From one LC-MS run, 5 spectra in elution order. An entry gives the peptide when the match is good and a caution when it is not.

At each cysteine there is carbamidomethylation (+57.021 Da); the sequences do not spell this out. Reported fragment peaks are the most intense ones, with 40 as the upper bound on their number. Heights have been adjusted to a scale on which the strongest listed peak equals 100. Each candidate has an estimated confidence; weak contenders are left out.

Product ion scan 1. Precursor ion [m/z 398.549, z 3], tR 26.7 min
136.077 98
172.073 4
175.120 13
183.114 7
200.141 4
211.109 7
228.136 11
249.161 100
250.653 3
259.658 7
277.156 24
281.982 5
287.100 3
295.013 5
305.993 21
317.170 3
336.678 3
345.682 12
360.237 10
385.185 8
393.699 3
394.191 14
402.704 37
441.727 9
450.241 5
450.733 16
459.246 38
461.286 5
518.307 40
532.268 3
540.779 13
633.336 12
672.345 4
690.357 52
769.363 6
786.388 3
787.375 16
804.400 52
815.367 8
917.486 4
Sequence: LYLNGDGTGKR, 99%
Calculated monoisotopic mass: 1192.6200 Da
Organism: Homo sapiens
Observed mass: 1192.625 Da
Order taken from the database: G9-K10
Peak identities:
249.161	a2
136.077	imm(Y)
690.357	y7
804.400	y8
518.307	y5
459.246	y9²⁺
402.704	y8²⁺
277.156	b2
787.375	y8-NH3
450.733	y9-NH3²⁺
394.191	y8-NH3²⁺
540.779	y10²⁺
175.120	y1
633.336	y6
345.682	y7²⁺
228.136	internal LN
360.237	y3
259.658	y5²⁺
450.241	y9-H2O²⁺
461.286	y4
672.345	y7-H2O
172.073	internal NG
917.486	y9
200.141	internal LN-CO
250.653	y5-H2O²⁺
786.388	y8-H2O
532.268	y10-NH3²⁺
393.699	y8-H2O²⁺
317.170	y6²⁺
287.100	internal NGD
336.678	y7-H2O²⁺

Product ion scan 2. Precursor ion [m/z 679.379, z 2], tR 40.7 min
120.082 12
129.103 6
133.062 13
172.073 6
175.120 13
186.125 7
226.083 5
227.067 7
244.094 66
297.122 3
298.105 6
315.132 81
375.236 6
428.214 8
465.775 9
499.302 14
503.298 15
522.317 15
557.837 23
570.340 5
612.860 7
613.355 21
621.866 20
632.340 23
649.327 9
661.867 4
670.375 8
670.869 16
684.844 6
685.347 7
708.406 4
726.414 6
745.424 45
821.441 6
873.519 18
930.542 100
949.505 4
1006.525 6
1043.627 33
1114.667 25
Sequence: DQALGKLEQSLR, 99%
Calculated monoisotopic mass: 1356.7361 Da
Organism: Homo sapiens
Observed mass: 1356.743 Da
Order taken from the database: S10-L11
Peak identities:
930.542	y8
315.132	b3
244.094	b2
745.424	y6
1043.627	y9
1114.667	y10
632.340	y5
557.837	y10²⁺
613.355	y11-NH3²⁺
621.866	y11²⁺
873.519	y7
670.869	parent-NH3²⁺
522.317	y9²⁺
503.298	y4
175.120	y1
465.775	y8²⁺
670.375	parent-H2O²⁺
428.214	b4
227.067	b2-NH3
612.860	y11-H2O²⁺
186.125	internal GK
726.414	b7
375.236	y3
298.105	b3-NH3
226.083	b2-H2O
708.406	b7-H2O
297.122	b3-H2O

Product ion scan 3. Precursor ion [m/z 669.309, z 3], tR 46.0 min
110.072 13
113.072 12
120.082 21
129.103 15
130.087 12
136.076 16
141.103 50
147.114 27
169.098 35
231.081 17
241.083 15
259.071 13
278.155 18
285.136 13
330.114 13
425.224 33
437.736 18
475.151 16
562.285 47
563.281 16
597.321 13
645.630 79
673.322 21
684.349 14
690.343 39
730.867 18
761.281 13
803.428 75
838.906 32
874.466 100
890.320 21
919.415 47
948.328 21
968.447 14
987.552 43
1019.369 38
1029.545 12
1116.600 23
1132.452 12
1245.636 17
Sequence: APCSESQ(+0.98)EELALQHFMK, 70% or APCSESQEELALQHFMK selected as M+1, 25%
Organism: Homo sapiens
Observed mass: 2004.905 Da
Peak identities (best match):
874.466	y7
645.630	y16³⁺
803.428	y6
141.103	a2
562.285	y4
919.415	y15²⁺
987.552	y8
690.343	y5
1019.369	b9
169.098	b2
425.224	y3
147.114	y1
1116.600	y9
890.320	b8
120.082	imm(F)
673.322	y5-NH3
278.155	y2
437.736	y7²⁺
1245.636	y10
129.103	y1-H2O
285.136	internal HF
110.072	imm(H)
761.281	b7
1132.452	b10
130.087	y1-NH3

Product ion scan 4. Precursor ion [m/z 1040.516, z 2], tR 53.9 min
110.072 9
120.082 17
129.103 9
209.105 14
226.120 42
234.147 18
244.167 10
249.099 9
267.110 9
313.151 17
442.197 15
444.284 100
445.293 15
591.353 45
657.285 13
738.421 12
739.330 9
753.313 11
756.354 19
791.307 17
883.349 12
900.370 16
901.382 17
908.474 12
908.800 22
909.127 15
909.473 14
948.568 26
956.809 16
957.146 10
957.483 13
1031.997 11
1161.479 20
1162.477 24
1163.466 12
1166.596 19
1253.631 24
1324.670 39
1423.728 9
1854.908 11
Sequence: PQSETNVASGCPLFFPLSK selected as M+1, 85% or anything else, 15%
Calculated monoisotopic mass: 2078.0143 Da
Organism: Homo sapiens
Observed mass: 2079.017 Da (M+1 peak)
Order taken from the database: P1-Q2, T5-N6, A8-C11, P12-L13, P16-L17, S18-K19
Peak identities:
444.284	y4
591.353	y5
226.120	b2
948.568	y8
756.354	b7
234.147	y2
120.082	imm(F)
313.151	b3
442.197	b4
657.285	b6
738.421	y6
129.103	y1-H2O
739.330	b7-NH3

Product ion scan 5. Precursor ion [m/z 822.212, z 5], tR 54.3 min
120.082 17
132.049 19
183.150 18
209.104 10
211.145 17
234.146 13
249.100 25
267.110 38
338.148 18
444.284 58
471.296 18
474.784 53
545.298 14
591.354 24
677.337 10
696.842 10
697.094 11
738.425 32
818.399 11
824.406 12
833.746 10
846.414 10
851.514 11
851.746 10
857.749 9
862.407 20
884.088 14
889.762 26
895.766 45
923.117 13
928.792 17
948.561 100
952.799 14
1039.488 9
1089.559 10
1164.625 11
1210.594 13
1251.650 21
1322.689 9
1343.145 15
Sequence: EHAIDAFRPDLSSASFQRPQSETNVASGCPLFFPLSK, 90%
Calculated monoisotopic mass: 4105.9956 Da
Organism: Homo sapiens
Observed mass: 4106.024 Da
Order taken from the database: E1-H2, I4-T23, A26-C29, P34-L35, S36-K37
Peak identities:
948.561	y8
444.284	y4
474.784	y8²⁺
895.766	b24³⁺
267.110	b2
738.425	y6
249.100	b2-H2O
591.354	y5
183.150	internal PL-CO
338.148	b3
120.082	imm(F)
928.792	b25³⁺
211.145	internal PL
1343.145	b24²⁺
234.146	y2
851.514	y7
209.104	internal HA
857.749	b23³⁺

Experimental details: The sample was sourced from Homo sapiens. The proteins were cleaved with trypsin. The experiment used HCD for fragmentation.